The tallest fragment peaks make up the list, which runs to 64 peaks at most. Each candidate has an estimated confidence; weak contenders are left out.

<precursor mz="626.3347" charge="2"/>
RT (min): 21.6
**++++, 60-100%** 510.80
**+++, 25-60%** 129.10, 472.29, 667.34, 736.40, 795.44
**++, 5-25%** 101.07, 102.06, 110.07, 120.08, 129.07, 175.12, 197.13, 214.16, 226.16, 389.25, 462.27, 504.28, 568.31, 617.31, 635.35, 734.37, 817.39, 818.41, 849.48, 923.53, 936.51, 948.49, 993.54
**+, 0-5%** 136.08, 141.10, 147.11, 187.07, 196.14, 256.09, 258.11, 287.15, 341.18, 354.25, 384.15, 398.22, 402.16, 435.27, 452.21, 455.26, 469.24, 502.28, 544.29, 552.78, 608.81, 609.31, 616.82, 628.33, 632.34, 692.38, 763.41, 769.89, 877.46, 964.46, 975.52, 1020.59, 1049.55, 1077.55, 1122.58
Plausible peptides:
  FRANAQEFIR	0.90
Modifications: none; Elemental formula: C56H86N18O15; Theoretical neutral mass: 1250.6520 Da; Mass error: +2.3 ppm; Matched intensity: 14%; Bond coverage: 7 of 9; Protein: Mammalian cell entry related domain protein (Amuc_0161, B2ULW1); Taxon: Akkermansia muciniphila; Precursor neutral mass: 1250.655 Da; Order not shown by the fragments: F1-R2, Q6-E7
Peak assignments: y1 (175.12); imm. E (102.06); imm. Q (101.07); y8 (948.49); b7 (817.39); imm. F (120.08); b8 (964.46); b2-NH3 (287.15); a9 (1049.55); y7 (877.46); y3 (435.27); b9 (1077.55); y5 (692.38); y9-NH3 2+ (544.29); y6 (763.41)

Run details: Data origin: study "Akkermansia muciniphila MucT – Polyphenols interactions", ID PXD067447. The sample analysed here came from Akkermansia muciniphila ATCC BAA-835. Cleaved with trypsin. The peptide ions were fragmented by HCD; the mass spectrometer was Orbitrap Exploris 480.